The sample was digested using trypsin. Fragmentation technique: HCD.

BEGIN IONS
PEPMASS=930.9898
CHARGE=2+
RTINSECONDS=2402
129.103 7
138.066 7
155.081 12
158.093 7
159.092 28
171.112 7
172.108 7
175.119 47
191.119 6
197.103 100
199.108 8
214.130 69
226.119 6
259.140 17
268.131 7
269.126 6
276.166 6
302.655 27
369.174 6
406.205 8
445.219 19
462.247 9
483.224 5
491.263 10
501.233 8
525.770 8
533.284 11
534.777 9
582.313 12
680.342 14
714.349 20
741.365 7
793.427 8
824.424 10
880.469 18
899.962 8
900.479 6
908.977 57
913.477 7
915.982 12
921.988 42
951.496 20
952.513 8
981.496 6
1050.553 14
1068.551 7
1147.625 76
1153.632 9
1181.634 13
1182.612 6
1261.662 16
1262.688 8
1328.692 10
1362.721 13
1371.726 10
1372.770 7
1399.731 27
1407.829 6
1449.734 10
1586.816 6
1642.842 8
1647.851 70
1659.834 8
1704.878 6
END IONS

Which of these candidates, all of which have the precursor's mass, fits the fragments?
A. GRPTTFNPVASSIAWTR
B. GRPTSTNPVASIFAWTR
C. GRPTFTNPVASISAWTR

The peptide is GRPTSTNPVASIFAWTR (B).

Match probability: 99%
Explained peaks: 197.10 b2-NH3+; 1147.63 y10+; 1647.85 y15+; 214.13 b2+; 175.12 y1+; 921.99 parent-H2O++; 159.09 imm. W; 1399.73 b14+; 714.35 b7+; 951.50 y8+; 445.22 y3-NH3+; 880.47 y7+; 259.14 y2-NH3+; 1261.66 y11+; 680.34 y5+; 1050.55 y9+; 1362.72 y12+; 1181.63 b12+; 582.31 b12-H2O++; 533.28 y4+; 491.26 b10++; 1449.73 y13+; 824.42 y15++; 1328.69 b13+; 534.78 b11++; 1153.63 a12+; 462.25 y3+; 199.11 int(PT); 501.23 int(PTSTN); 525.77 b11-H2O++; 406.21 b8++; 793.43 y6+; 171.11 int(VA); 158.09 y1-NH3+; 1068.55 b11+; 276.17 y2+; 981.50 b10+